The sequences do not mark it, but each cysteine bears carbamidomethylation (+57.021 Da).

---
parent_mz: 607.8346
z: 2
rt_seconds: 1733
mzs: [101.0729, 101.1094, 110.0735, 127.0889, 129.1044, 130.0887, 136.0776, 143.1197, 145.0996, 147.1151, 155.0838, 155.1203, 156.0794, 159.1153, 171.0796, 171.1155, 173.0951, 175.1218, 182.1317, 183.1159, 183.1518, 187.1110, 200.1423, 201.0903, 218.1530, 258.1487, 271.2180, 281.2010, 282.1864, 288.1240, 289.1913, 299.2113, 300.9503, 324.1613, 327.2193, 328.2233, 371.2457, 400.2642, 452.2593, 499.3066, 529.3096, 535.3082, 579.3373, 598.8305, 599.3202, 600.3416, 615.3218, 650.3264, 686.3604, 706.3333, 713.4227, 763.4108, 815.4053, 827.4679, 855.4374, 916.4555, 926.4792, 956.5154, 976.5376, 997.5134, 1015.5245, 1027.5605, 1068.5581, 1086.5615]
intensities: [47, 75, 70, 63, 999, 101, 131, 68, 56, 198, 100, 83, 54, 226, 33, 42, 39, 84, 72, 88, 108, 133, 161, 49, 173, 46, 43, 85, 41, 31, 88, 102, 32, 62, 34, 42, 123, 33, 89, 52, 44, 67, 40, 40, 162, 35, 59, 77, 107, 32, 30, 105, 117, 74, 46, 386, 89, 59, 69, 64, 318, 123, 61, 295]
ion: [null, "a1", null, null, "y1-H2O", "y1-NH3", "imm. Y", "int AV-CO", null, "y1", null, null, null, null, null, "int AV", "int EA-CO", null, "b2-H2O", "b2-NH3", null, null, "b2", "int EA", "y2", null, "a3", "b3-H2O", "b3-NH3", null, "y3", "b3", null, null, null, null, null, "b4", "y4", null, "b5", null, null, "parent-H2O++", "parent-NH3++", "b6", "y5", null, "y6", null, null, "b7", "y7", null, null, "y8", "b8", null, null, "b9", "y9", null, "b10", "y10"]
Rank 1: KAVTEAYYAAK (99%)
Chemical formula: C56H87N13O17
Cleavages seen: 10 of 10
From protein: peptidylprolyl isomerase (BTBSAS_90081, A0A1D2KYS8)
Position in protein: 254-264
Organism: Brochothrix thermosphacta

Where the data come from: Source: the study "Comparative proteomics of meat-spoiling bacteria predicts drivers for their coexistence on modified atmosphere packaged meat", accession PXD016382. Sample details: material: bacterial cells; medium: meat simulation medium; time: exponential growth phase. The peptides come from proteins digested with trypsin. Instrument: Q Exactive HF-X, HCD.